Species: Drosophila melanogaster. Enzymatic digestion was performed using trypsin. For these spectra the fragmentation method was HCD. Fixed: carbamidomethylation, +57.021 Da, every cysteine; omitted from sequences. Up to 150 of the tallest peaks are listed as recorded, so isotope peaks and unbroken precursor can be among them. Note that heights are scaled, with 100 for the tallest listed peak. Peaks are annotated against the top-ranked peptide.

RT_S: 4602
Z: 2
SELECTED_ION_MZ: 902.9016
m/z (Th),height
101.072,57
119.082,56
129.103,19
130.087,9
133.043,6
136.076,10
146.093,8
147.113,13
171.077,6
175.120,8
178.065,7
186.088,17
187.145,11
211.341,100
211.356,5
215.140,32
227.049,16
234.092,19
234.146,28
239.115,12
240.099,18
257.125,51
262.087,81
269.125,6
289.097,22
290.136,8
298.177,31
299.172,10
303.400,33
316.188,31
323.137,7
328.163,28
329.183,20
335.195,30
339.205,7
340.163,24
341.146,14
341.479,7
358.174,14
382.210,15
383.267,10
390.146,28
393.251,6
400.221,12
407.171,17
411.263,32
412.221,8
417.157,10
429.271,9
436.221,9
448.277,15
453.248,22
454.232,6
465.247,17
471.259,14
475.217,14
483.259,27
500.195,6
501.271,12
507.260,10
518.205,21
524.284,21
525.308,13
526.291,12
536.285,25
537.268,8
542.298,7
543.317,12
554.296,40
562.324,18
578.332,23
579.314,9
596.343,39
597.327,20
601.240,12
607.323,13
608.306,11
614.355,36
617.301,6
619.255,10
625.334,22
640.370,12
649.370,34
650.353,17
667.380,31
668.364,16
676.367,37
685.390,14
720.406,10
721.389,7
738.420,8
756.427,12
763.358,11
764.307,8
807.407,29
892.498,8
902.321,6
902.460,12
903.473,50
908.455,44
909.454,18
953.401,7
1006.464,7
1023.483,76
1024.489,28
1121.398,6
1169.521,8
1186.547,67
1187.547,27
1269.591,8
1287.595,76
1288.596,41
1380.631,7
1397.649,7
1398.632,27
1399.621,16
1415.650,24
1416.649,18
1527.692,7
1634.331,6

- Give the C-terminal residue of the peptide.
  Lysine, symbol K.

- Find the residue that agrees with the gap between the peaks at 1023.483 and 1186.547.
  The match is tyrosine (Y): gap 163.064, residue mass 163.063.

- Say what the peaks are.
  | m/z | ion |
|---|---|
| 101.072 | Q immonium |
| 129.103 | y1-H2O |
| 130.087 | y1-NH3 |
| 133.043 | C(cam) immonium |
| 136.076 | Y immonium |
| 147.113 | y1 |
| 234.092 | a2 |
| 234.146 | y2 |
| 262.087 | b2 |
| 329.183 | int NLT |
| 335.195 | y3 |
| 340.163 | int QQT-H2O |
| 358.174 | int QQT |
| 390.146 | b3 |
| 417.157 | int CQQ |
| 448.277 | y4 |
| 500.195 | b4-H2O |
| 518.205 | b4 |
| 562.324 | y5 |
| 601.240 | b5-H2O |
| 619.255 | b5 |
| 676.367 | y6 |
| 763.358 | y13-H2O(2+) |
| 764.307 | b6-H2O |
| 807.407 | y7 |
| 908.455 | y8 |
| 909.454 | y8 M+1 |
| 1006.464 | y9-NH3 |
| 1023.483 | y9 |
| 1024.489 | y9 M+1 |
| 1169.521 | y10-NH3 |
| 1186.547 | y10 |
| 1187.547 | y10 M+1 |
| 1269.591 | y11-H2O |
| 1287.595 | y11 |
| 1288.596 | y11 M+1 |
| 1397.649 | y12-H2O |
| 1398.632 | y12-NH3 |
| 1415.650 | y12 |
| 1416.649 | y12 M+1 |

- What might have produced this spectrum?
  TCQQTYDTMNNLTSK (confidence 0.99)